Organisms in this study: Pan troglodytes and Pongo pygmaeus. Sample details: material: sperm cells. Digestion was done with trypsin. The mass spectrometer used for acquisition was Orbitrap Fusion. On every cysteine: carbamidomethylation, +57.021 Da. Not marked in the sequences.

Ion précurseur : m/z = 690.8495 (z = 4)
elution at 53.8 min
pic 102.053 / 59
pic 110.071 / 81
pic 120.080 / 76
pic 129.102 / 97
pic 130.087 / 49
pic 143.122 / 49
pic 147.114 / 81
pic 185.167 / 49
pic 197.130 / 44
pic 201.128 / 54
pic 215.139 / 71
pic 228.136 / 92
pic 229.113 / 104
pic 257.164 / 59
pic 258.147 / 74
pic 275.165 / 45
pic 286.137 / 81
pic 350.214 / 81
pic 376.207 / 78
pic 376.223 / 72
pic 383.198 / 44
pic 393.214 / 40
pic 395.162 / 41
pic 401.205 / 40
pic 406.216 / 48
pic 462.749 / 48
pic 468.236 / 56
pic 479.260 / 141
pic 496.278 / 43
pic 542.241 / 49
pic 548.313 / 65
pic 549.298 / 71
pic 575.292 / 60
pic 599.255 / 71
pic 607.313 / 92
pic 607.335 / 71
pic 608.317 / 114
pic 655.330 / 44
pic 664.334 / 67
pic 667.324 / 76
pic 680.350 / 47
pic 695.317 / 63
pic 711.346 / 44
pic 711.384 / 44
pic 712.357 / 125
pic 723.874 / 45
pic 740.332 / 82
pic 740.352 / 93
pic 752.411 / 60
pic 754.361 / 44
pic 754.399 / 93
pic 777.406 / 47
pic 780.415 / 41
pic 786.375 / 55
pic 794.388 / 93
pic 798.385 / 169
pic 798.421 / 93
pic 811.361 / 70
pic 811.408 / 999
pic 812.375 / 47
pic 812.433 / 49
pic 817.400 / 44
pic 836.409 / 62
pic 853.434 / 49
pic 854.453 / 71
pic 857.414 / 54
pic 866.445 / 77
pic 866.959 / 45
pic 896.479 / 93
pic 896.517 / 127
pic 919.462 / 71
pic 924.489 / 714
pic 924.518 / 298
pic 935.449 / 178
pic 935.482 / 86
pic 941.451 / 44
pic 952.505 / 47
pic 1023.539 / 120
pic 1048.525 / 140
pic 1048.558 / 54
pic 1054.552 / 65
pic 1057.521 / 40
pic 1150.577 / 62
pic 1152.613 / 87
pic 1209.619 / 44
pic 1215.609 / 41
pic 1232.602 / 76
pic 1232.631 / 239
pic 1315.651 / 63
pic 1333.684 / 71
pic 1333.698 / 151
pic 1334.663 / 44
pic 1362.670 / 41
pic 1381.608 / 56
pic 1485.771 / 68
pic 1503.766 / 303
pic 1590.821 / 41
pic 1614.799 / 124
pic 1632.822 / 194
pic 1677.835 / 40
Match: none found